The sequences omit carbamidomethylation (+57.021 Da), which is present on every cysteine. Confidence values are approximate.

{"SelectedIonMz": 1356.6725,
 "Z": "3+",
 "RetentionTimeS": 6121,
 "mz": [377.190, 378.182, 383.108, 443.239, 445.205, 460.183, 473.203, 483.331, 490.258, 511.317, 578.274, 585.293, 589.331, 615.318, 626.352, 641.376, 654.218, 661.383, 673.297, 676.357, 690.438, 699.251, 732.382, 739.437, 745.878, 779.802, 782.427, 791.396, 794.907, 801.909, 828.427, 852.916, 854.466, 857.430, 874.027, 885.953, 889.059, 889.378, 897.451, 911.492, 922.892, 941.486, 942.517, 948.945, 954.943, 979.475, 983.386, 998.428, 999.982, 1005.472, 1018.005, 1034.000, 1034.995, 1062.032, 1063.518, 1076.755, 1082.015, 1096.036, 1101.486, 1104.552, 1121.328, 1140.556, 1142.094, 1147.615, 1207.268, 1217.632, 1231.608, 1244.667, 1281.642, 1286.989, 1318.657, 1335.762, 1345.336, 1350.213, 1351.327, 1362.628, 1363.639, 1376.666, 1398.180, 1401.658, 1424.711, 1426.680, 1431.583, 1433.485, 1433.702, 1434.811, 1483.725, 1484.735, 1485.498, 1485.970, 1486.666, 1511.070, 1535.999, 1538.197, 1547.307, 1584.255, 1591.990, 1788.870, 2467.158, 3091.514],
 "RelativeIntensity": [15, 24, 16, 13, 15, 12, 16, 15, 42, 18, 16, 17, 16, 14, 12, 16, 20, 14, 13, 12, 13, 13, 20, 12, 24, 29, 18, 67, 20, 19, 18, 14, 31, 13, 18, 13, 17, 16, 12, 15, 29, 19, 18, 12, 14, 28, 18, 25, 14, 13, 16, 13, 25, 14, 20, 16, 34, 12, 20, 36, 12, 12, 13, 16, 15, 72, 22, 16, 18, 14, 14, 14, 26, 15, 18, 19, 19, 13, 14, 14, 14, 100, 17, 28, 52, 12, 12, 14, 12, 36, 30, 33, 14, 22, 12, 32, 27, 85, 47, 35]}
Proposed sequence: VIIGQDLDSYLGPFDANQSFVGEIGDINLWDSVLSDR
P(correct): 90%
Runners-up: none close
Monoisotopic mass: 4066.9800 Da | Error: +3.8 ppm | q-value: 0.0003 | Residues whose order the peaks leave open: V1-Q5, G12-S19, F20-V21, G22-E23, I24-L29, L34-R37
Fragment assignments: 490.258 y_4, 589.331 y_5, 676.357 y_6, 791.396 y_7, 801.909 y_14 2+, 1788.870 y_16, 1018.005 y_18 2+, 511.317 b_5, 626.352 b_6, 739.437 b_7, 854.466 b_8, 941.486 b_9, 1104.552 b_10, 1217.632 b_11, 3091.514 b_29, 857.430 y_15-H2O 2+, 885.953 y_16-H2O 2+, 483.331 a_5

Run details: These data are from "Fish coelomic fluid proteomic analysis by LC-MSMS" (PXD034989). The enzyme used for digestion was trypsin. For these measurements the instrument was timsTOF Pro.